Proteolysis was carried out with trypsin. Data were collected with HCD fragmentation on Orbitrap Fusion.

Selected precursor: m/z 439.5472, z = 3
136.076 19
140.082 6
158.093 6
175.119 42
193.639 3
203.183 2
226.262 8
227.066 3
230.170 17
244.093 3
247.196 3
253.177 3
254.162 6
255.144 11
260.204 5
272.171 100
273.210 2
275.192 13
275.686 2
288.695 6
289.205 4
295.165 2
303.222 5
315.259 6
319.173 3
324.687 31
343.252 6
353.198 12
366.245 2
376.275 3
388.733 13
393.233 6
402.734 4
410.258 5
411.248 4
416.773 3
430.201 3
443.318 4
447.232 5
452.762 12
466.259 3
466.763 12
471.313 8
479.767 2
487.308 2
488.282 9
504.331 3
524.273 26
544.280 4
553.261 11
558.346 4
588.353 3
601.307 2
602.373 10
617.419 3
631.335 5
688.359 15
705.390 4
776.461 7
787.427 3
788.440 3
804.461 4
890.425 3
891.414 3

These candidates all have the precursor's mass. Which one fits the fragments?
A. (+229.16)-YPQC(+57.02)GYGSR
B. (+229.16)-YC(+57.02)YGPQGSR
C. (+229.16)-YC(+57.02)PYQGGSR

Candidate B, (+229.16)-YC(+57.02)YGPQGSR.

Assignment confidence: secure
Peak identities: y1 175.119; imm(Y) 136.076; cleaved tag 230.170; b2 553.261; b1 393.233; y1-NH3 158.093; y4 447.232; y5 544.280; y3 319.173; y4-NH3 430.201; y6 601.307